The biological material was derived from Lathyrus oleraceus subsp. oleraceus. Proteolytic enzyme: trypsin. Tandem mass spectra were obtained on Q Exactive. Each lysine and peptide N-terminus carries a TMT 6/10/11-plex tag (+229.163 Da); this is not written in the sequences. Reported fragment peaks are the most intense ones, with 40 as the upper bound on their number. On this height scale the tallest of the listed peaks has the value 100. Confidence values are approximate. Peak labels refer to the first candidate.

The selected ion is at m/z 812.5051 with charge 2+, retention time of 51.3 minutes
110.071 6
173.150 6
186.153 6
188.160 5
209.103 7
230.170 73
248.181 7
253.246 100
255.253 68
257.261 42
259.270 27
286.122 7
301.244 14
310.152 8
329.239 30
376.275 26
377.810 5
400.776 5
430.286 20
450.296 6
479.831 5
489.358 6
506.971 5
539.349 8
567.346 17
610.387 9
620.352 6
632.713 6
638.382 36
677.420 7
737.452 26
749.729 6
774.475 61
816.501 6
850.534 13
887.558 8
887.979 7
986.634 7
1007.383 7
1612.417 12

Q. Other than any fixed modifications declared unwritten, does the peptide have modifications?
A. Negative.

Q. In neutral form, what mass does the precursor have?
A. Take the m/z, subtract 1.00728, multiply what remains by 2, and you get 1622.996 Da.

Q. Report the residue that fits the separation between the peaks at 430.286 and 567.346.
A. Gap 137.060: histidine (H), residue mass 137.059.

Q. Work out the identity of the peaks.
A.
m/z 376.275: y1
m/z 489.358: y2
m/z 677.420: y4
m/z 774.475: y5
m/z 887.558: y6
m/z 986.634: y7
m/z 329.239: b1
m/z 430.286: b2
m/z 567.346: b3
m/z 638.382: b4
m/z 737.452: b5
m/z 850.534: b6
m/z 301.244: a1
m/z 539.349: a3
m/z 610.387: a4
m/z 286.122: internal PGM
m/z 310.152: internal THA
m/z 110.071: imm(H)
m/z 230.170: whole tag

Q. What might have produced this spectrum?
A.
1. VTHAVLPGMLK [secure]